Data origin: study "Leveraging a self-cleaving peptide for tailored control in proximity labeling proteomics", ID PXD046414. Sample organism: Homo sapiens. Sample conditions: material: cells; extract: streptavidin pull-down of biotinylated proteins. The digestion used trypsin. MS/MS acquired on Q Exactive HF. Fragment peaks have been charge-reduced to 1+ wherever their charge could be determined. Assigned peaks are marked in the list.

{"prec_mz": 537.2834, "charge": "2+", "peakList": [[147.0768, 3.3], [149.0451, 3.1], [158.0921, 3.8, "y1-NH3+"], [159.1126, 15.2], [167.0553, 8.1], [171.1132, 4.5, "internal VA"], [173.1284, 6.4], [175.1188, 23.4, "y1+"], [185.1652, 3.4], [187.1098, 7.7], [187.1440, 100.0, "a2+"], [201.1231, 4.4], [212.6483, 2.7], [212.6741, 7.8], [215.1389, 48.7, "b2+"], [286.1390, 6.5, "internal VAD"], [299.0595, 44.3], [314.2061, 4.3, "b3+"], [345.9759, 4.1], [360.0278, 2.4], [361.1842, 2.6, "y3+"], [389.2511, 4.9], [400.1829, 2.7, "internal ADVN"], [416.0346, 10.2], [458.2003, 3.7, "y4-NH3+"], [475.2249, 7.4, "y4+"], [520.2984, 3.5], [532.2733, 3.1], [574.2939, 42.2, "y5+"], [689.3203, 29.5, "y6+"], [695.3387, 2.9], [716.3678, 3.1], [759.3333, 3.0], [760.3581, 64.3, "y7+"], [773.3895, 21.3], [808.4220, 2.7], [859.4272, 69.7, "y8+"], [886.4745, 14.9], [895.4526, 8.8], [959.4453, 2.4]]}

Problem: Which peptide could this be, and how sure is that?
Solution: TLVADVNADR
Confidence in the match: very strong, 99%

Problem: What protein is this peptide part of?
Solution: Gamma-interferon-inducible protein 16 (IFI16, Q16666), residues 648 to 657.